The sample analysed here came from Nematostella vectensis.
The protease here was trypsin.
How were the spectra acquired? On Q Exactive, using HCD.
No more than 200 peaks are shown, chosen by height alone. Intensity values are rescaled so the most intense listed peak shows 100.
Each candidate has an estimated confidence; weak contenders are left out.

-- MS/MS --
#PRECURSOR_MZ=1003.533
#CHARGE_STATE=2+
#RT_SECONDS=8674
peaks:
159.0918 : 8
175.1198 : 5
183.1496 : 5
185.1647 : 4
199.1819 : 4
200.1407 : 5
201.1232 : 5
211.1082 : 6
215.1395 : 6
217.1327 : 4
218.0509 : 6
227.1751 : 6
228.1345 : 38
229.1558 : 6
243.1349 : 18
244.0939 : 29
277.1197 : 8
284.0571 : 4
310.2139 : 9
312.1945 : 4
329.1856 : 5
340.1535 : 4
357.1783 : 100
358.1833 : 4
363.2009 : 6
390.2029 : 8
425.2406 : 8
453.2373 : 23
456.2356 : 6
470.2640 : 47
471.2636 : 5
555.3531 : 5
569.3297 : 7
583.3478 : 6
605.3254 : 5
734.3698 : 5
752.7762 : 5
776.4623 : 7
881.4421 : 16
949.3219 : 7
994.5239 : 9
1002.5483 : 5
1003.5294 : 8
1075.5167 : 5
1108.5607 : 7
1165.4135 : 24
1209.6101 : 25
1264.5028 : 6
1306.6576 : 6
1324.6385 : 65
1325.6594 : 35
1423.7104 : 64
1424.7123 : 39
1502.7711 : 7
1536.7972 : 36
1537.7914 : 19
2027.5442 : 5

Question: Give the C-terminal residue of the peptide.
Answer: That is arginine (R).

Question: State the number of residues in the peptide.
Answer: It has 17 residues.

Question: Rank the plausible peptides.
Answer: INELLVDTNIFEELTSR
ID confidence: 99%

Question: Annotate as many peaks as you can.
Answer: 357.1783 [b_3], 1324.6385 [y_11], 1423.7104 [y_12], 470.2640 [b_4], 1424.7123 [y_12 13C], 228.1345 [b_2], 1536.7972 [y_13], 244.0939 [internal-NE], 1209.6101 [y_10], 453.2373 [b_4-NH3], 1537.7914 [y_13 13C], 243.1349 [internal-EL], 881.4421 [y_7], 994.5239 [y_8], 1003.5294 [precursor²⁺], 277.1197 [internal-FE], 390.2029 [internal-IFE], 1108.5607 [y_9], 215.1395 [internal-LT], 227.1751 [internal-LL], 583.3478 [b_5], 363.2009 [y_3], 211.1082 [b_2-NH3], 471.2636 [b_4 13C], 734.3698 [y_6], 175.1198 [y_1], 555.3531 [a_5], 200.1407 [a_2], 329.1856 [a_3], 605.3254 [y_5], 358.1833 [b_3 13C], 199.1819 [internal-LL-CO], 340.1535 [b_3-NH3]

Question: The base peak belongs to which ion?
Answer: At m/z 357.1783 the ion is b_3, which denotes the first 3 residues (INE), charge 1+.